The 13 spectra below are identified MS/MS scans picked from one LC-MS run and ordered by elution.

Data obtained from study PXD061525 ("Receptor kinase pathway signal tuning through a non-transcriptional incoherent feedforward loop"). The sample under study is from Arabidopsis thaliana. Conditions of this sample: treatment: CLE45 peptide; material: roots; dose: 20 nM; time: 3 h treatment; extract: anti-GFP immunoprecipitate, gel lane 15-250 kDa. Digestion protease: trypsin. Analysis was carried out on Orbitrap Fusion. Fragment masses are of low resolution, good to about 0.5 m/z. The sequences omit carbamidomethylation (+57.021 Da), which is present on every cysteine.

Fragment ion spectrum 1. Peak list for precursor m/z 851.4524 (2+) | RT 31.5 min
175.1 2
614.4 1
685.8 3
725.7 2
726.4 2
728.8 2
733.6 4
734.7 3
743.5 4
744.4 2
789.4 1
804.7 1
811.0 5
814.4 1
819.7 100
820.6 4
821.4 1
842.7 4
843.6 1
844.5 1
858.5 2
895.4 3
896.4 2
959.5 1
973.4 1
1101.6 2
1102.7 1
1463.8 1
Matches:
1. SM[Oxidation]PIRKDDEVQIVR, very likely
Formula: C71H124N22O24S
Calculated mass: 1700.8880 Da
Cleavages seen: 5 of 13
Protein match: Large ribosomal subunit protein uL24z (RPL26A, P51414)
Protein's organism: Arabidopsis thaliana
What each peak is:
175.1 y1
614.4 y5
685.8 y11^2+
743.5 y6
744.4 y6 isotope
842.7 precursor-18^2+
844.5 b7
858.5 y7
959.5 b8

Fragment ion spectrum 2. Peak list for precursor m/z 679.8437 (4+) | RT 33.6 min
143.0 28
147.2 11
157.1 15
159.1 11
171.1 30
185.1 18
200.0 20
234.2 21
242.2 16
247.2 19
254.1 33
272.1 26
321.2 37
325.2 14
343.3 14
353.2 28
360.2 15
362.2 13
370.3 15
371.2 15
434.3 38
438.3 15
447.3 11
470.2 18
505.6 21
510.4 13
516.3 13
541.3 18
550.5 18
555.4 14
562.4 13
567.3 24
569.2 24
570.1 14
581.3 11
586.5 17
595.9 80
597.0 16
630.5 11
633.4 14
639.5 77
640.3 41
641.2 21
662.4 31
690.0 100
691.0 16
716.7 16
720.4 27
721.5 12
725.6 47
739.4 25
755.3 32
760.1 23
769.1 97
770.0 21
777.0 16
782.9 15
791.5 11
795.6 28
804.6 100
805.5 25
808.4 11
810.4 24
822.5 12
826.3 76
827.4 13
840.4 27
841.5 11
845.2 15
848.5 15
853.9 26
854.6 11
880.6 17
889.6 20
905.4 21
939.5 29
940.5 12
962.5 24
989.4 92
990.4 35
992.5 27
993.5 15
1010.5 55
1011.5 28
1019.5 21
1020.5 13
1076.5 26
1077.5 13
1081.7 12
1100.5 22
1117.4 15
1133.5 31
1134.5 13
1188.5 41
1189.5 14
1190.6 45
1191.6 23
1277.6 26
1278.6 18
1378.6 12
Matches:
1. LASVPSGGGGGVAVASATSGGGGGGGASAAESKK, near certain
Formula: C110H186N36O44
Calculated mass: 2715.3424 Da
Cleavages seen: 25 of 33
Protein match: Large ribosomal subunit protein P2y (RPP2B, Q9SLF7)
Protein's organism: Arabidopsis thaliana
What each peak is:
147.2 y1
157.1 a2
185.1 b2
254.1 b3-18
272.1 b3
353.2 b4-18
362.2 y3
371.2 b4
510.4 y12^2+
555.4 b6
562.4 y5
595.9 y15^2+
633.4 y6
639.5 y16^2+ or y24-18^3+
690.0 y17^2+
720.4 y7
721.5 y7 isotope
725.6 y18^2+
769.1 y19^2+
791.5 y8
804.6 y20^2+
822.5 b11-18
840.4 b11
841.5 b11 isotope
848.5 y9
853.9 y21^2+
889.6 y22^2+
905.4 y10
939.5 b12
940.5 b12 isotope
962.5 y11
992.5 b13-18
993.5 b13-18 isotope
1010.5 b13
1011.5 b13 isotope
1019.5 y12
1020.5 y12 isotope
1076.5 y13
1077.5 y13 isotope
1133.5 y14
1134.5 y14 isotope
1190.6 y15
1191.6 y15 isotope
1277.6 y16
1278.6 y16 isotope
1378.6 y17

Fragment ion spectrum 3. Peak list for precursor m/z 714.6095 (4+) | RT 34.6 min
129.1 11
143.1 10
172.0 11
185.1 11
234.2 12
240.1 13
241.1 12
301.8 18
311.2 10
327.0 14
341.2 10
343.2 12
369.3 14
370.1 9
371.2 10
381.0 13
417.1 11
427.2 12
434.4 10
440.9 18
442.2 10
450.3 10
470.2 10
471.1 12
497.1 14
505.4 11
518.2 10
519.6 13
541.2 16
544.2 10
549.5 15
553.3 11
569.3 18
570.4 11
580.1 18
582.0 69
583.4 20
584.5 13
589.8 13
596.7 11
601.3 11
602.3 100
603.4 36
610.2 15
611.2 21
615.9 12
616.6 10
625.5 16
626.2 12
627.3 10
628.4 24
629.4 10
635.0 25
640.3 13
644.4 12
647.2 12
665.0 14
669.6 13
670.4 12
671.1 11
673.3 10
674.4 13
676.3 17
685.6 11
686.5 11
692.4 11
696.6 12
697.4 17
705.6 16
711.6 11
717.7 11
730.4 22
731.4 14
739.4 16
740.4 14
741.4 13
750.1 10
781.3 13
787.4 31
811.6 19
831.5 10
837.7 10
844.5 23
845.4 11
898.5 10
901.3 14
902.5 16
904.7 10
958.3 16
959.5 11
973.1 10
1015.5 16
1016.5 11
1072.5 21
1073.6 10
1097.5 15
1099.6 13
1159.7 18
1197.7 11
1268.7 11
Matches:
1. EKLASVPSGGGGGVAVASATSGGGGGGGAPAAESK, near certain
Formula: C117H195N37O46
Calculated mass: 2854.4057 Da
Cleavages seen: 13 of 34
What each peak is:
129.1 y1-18
234.2 y2
240.1 b2-18
343.2 a3
371.2 b3
505.4 y5
549.5 b13^2+
602.3 y6
603.4 y6 isotope
628.4 b6
629.4 b6 isotope
673.3 y7
697.4 a7
730.4 y8
787.4 y9
844.5 y10
845.4 y10 isotope
898.5 a10
1015.5 y13
1016.5 y13 isotope
1072.5 y14
1073.6 y14 isotope
1097.5 b13
1159.7 y15

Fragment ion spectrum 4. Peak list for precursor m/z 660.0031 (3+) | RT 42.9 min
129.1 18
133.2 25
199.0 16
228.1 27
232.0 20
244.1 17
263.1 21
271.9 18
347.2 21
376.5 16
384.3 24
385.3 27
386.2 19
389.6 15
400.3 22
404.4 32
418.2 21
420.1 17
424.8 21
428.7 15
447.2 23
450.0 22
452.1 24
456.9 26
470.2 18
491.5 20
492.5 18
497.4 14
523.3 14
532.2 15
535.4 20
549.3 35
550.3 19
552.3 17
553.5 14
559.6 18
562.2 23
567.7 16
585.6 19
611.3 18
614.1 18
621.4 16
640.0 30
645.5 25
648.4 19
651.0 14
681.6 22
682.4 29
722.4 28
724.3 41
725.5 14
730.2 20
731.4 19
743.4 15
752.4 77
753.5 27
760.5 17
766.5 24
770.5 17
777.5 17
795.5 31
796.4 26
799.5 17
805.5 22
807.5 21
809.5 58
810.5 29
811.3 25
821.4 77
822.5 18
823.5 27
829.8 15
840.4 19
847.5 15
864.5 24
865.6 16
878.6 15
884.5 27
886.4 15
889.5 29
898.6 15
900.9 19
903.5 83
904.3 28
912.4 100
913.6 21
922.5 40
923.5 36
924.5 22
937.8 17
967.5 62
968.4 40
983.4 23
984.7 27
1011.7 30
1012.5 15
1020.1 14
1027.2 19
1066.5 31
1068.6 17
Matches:
1. LNRLPSACVGDM[Oxidation]VMATVK, near certain
Formula: C82H144N24O26S3
Calculated mass: 1976.9846 Da
Cleavages seen: 11 of 17
What each peak is:
129.1 y1-18
228.1 b2
347.2 y3
384.3 b3
418.2 y4
456.9 b8^2+
497.4 b9-18^2+ or b4
549.3 y5
648.4 y6
752.4 b7
753.5 b7 isotope
795.5 y7
912.4 b8
967.5 y9
968.4 y9 isotope
1066.5 y10
1068.6 b10

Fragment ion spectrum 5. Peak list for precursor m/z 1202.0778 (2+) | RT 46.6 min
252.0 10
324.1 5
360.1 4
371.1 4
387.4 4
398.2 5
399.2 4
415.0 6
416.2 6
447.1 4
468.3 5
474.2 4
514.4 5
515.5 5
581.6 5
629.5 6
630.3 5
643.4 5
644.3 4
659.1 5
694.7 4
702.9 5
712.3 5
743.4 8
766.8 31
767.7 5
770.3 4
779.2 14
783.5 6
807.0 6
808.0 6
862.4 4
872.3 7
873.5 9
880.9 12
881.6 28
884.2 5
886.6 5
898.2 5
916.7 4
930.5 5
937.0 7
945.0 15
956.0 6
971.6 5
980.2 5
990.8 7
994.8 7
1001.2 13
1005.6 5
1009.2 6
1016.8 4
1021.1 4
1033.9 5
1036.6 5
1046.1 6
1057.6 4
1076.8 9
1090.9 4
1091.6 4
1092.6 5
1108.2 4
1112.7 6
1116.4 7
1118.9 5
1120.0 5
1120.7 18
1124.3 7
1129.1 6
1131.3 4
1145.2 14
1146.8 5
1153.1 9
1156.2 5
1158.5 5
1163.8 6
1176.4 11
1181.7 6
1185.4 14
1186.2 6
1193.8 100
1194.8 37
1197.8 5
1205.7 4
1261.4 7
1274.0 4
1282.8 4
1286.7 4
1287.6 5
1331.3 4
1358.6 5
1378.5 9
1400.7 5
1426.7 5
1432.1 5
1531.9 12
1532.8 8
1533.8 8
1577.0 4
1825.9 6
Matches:
1. NHYVEGGDAGNRENFINELVR, near certain
Formula: C102H155N33O35
Calculated mass: 2402.1363 Da
Cleavages seen: 8 of 20
What each peak is:
252.0 b2
387.4 y3
398.2 b3-17
415.0 b3
514.4 b4
643.4 b5
743.4 y6
766.8 y13^2+
872.3 b8
873.5 y7-17
880.9 y16^2+
1076.8 y19^2+
1145.2 y20^2+
1531.9 y13
1532.8 y13 isotope

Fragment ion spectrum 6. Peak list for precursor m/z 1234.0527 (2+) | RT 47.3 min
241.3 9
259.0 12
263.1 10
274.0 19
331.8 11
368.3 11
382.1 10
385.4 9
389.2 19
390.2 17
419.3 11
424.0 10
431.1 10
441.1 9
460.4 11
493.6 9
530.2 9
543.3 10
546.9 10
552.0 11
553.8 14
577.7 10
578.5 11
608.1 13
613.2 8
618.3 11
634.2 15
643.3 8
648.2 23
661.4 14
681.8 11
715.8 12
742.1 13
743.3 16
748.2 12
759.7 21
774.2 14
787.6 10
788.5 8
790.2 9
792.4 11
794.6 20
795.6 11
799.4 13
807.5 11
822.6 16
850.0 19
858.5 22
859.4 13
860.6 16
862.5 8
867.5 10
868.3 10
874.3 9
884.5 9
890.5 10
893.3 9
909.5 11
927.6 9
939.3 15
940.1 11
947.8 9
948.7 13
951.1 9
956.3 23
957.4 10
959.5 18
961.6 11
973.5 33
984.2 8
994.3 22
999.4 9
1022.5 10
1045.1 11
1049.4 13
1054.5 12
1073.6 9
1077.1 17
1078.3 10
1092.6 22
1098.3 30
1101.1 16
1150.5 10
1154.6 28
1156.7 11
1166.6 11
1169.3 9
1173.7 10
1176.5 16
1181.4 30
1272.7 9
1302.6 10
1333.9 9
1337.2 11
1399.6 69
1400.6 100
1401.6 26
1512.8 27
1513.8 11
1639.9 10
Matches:
1. SGEEEEMYLPDTIDVGTSNPQR, very likely
Formula: C102H159N27O42S
Calculated mass: 2466.0857 Da
Cleavages seen: 7 of 21
What each peak is:
274.0 b3
661.4 b6
774.2 b7-18
858.5 y8
859.4 y8 isotope
973.5 y9
1302.6 y12
1399.6 y13
1512.8 y14
1513.8 y14 isotope

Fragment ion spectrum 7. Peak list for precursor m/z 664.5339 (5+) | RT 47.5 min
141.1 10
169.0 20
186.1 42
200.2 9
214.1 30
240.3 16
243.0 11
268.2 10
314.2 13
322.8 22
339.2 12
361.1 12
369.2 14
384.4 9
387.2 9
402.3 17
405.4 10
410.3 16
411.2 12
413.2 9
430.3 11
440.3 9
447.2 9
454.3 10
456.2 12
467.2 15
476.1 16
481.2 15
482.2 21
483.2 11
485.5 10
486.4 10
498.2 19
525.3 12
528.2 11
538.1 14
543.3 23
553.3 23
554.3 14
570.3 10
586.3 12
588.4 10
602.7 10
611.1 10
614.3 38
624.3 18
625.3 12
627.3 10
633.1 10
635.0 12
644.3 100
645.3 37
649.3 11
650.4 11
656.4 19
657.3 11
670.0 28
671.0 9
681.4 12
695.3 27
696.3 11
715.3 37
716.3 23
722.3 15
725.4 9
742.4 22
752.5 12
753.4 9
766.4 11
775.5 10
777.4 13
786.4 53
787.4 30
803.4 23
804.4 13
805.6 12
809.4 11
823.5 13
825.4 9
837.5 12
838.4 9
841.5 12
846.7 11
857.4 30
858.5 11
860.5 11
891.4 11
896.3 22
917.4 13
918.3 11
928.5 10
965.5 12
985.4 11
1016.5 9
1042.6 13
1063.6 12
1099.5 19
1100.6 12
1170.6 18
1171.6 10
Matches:
1. NVTDLIM[Oxidation]NVGAGGGGGAPVAAAAPAAGGGAAAAPAAEEK, near certain
Formula: C139H228N42O50S
Calculated mass: 3317.6310 Da
Cleavages seen: 14 of 38
Protein match: Large ribosomal subunit protein P1w (RPP1A, Q8LCW9)
Protein's organism: Arabidopsis thaliana
What each peak is:
186.1 a2
214.1 b2
387.2 y3-18
413.2 b4-17
543.3 b5
627.3 y6-17
644.3 y6
645.3 y6 isotope
656.4 b6
715.3 y7
716.3 y7 isotope
786.4 y8
787.4 y8 isotope
857.4 y9
858.5 y9 isotope
917.4 b8
928.5 y10
985.4 y11
1016.5 b9
1042.6 y12
1099.5 y13
1100.6 y13 isotope
1170.6 y14
1171.6 y14 isotope

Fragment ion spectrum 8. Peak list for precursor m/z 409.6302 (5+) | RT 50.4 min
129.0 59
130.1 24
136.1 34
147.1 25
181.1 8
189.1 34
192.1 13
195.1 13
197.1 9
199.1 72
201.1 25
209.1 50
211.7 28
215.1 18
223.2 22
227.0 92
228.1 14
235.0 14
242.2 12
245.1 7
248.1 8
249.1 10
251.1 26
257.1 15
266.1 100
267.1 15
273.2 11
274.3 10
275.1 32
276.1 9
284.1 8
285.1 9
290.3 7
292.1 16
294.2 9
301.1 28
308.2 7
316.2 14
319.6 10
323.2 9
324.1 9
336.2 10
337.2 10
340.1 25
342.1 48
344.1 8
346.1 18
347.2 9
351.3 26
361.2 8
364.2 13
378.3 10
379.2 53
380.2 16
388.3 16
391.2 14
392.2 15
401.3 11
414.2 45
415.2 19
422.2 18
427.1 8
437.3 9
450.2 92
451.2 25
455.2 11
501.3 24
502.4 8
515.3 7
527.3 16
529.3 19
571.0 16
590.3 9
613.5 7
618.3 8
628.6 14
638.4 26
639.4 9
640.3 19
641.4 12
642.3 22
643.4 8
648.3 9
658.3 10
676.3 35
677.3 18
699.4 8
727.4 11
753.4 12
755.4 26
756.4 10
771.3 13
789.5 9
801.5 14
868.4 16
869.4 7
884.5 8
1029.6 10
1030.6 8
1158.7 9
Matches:
1. AHGLAPEIPEDLYHLIKK, near certain
Formula: C95H150N24O26
Calculated mass: 2043.1153 Da
Cleavages seen: 14 of 17
What each peak is:
129.0 y1-18
136.1 imm(Y)
147.1 y1
181.1 a2
209.1 b2
248.1 b3-18
257.1 y2-18
266.1 b3
275.1 y2
361.2 b4-18
379.2 b4
380.2 b4 isotope
388.3 y3
422.2 a5
450.2 b5
451.2 b5 isotope
501.3 y4
502.4 y4 isotope
529.3 b6-18
613.5 b12-18^2+
628.6 y10^2+
638.4 y5
639.4 y5 isotope
648.3 a7
658.3 b7-18
676.3 b7
677.3 b7 isotope
771.3 b8-18
801.5 y6
868.4 b9-18
869.4 b9-18 isotope
1029.6 y8
1030.6 y8 isotope
1158.7 y9

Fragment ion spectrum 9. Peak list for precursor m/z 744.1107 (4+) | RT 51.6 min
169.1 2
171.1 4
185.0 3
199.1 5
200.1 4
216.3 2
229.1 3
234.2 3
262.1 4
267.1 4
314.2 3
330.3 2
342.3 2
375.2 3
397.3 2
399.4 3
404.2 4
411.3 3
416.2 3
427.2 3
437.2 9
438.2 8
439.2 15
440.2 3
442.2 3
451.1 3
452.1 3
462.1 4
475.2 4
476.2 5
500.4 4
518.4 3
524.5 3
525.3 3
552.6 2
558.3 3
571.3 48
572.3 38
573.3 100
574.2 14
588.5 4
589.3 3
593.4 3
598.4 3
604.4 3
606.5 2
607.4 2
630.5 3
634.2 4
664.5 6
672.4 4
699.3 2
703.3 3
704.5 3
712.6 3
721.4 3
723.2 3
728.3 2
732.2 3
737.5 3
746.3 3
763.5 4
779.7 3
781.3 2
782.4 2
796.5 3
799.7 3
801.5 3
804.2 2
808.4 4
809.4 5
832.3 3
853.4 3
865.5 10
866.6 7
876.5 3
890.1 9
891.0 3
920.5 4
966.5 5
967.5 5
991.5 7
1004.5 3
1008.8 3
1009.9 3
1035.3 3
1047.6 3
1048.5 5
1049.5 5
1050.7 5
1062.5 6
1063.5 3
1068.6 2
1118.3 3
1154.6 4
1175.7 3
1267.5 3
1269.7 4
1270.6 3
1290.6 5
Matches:
1. NM[Oxidation]ITGTSQADCAVLIIDSTTGGFEAGISK, near certain
Formula: C124H205N33O47S2
Calculated mass: 2972.4107 Da
Cleavages seen: 14 of 28
What each peak is:
262.1 b2
375.2 b3
404.2 y4
475.2 y5
476.2 b4
604.4 y6
634.2 b6
703.3 b7-18
721.4 b7
808.4 y8
832.3 b8-17
865.5 y9
866.6 y9 isotope
890.1 y18^2+
920.5 b9
966.5 y10
1049.5 y11-18
1154.6 y12

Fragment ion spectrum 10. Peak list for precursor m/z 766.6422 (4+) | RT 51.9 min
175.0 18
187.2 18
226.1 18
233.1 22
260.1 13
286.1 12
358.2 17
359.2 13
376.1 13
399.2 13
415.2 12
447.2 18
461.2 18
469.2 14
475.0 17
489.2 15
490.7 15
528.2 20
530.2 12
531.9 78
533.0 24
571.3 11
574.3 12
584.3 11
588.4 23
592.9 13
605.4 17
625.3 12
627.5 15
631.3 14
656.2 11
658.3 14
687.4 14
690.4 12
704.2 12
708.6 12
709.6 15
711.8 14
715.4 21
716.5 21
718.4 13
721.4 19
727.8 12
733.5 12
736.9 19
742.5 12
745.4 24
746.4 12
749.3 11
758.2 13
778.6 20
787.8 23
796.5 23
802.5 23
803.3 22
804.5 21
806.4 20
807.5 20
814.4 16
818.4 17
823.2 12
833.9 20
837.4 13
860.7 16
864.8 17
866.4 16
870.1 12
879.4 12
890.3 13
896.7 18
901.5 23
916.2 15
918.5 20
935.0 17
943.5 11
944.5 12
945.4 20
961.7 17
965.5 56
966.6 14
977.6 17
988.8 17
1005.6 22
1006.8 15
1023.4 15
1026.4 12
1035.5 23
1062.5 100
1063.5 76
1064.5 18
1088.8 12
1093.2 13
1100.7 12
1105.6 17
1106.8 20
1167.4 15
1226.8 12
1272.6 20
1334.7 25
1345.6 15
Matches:
1. GPKPGFMVEGM[Oxidation]TLETVTPIPYDVVNDLK, near certain
Formula: C138H219N31O43S2
Calculated mass: 3062.5344 Da
Cleavages seen: 13 of 27
What each peak is:
260.1 y2
358.2 y3-17 or b7^2+
489.2 y4
531.9 y9^2+
571.3 y5-17
574.3 b11^2+
584.3 b6
588.4 y5
687.4 y6
715.4 b7
736.9 b14-18^2+ or y13^2+
796.5 b15^2+ or b8-18
802.5 y7
814.4 b8
896.7 b17^2+
943.5 b9
965.5 y8
966.6 y8 isotope
1062.5 y9
1063.5 y9 isotope
1272.6 y11

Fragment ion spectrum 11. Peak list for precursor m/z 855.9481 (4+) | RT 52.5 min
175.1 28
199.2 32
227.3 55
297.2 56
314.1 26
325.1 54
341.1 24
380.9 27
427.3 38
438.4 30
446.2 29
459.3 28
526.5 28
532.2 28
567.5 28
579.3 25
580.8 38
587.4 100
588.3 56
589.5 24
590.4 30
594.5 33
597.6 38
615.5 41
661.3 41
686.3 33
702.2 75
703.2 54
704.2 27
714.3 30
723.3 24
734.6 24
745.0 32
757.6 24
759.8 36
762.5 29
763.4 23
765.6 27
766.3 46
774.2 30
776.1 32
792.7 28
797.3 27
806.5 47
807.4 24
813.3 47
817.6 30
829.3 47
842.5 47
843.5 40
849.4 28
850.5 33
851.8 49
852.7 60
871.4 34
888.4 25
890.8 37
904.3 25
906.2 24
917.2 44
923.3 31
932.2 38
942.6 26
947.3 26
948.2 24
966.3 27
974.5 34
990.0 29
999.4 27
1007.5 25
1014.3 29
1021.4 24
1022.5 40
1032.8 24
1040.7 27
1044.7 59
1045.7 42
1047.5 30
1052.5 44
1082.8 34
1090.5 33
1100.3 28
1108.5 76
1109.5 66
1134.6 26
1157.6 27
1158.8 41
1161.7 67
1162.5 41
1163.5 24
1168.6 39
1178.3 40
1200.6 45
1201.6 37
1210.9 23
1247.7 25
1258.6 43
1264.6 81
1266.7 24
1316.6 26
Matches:
1. IISLYAEQNELQFAVPGGLIGVGTTM[Oxidation]DPTLTR, near certain
Formula: C152H246N38O49S
Calculated mass: 3419.7647 Da
Cleavages seen: 15 of 31
Protein match: protein-synthesizing GTPase (At1g04170, A0A384KBB6)
Protein's organism: Arabidopsis thaliana
What each peak is:
175.1 y1
199.2 a2
227.3 b2
314.1 b3
427.3 b4
526.5 y9^2+
587.4 y5
590.4 b5
661.3 b6
849.4 y7
966.3 b18^2+
1022.5 b19^2+
1108.5 y10
1109.5 y10 isotope
1161.7 b10
1162.5 b10 isotope
1247.7 y12-17
1264.6 y12
1316.6 y25^2+

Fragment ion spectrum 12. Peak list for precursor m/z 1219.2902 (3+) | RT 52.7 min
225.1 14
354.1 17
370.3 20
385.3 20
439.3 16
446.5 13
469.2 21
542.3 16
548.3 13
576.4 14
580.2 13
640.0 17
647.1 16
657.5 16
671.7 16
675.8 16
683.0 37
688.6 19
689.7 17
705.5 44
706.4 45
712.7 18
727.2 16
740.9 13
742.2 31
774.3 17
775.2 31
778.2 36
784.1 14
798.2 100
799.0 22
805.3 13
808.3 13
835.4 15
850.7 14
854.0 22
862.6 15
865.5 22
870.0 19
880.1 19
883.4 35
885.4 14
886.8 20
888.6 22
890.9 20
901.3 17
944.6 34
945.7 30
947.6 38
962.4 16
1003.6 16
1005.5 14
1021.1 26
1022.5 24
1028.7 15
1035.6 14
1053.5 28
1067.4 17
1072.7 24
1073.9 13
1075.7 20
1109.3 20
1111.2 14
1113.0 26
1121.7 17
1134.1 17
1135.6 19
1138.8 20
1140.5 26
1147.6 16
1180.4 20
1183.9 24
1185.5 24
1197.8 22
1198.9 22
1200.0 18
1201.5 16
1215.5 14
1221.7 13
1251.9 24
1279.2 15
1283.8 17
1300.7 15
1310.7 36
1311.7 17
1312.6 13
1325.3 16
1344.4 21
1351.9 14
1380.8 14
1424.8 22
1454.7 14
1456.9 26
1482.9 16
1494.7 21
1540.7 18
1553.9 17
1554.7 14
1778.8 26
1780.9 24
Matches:
1. AVMLADMAHISGLVAANVIPSPFDYADVVTTTTHK, very likely
Formula: C163H259N41O50S2
Calculated mass: 3654.8426 Da
Cleavages seen: 10 of 34
What each peak is:
385.3 y3
469.2 y4-17
675.8 y12^2+
705.5 b14^2+
740.9 b15^2+
798.2 y14^2+
883.4 b18^2+
1022.5 b21-18^2+
1053.5 b10 or y19^2+
1072.7 y10
1140.5 b11
1283.8 b25-18^2+
1310.7 b13
1311.7 b13 isotope
1778.8 y16

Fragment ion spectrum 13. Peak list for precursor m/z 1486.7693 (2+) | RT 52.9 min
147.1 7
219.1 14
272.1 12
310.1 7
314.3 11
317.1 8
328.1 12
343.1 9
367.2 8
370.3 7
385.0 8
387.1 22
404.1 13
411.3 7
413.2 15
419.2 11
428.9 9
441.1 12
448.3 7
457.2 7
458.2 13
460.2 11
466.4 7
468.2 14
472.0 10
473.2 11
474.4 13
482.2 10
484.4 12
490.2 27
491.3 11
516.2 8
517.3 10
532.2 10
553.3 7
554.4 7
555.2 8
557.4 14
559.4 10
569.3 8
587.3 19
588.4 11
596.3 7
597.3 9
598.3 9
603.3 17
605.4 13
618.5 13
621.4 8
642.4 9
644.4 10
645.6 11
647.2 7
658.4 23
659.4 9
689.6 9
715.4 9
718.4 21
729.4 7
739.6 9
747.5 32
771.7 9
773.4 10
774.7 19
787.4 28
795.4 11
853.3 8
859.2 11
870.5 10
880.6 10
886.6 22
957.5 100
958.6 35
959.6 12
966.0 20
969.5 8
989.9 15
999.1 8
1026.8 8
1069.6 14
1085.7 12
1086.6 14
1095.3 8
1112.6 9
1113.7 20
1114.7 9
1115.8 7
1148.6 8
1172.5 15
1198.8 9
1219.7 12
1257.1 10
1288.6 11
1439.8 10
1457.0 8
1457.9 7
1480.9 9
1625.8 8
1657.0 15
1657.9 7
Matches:
1. AFAEALDSVPMALAENSGLQPIETLSAVK, near certain
Formula: C131H214N32O44S
Calculated mass: 2971.5212 Da
Cleavages seen: 16 of 28
What each peak is:
147.1 y1
219.1 b2
272.1 b3-18
317.1 y3
387.1 y4-17
404.1 y4
419.2 b4
490.2 b5
491.3 b5 isotope
517.3 y5
603.3 b6
618.5 y6
718.4 b7
729.4 y7-18
747.5 y7
787.4 b8-18
886.6 b9-18
957.5 y9
958.6 y9 isotope
1085.7 y10
1198.8 y11
1288.6 a13
1439.8 y14-17
1457.0 y14
1457.9 y14 isotope
1657.0 y16
1657.9 y16 isotope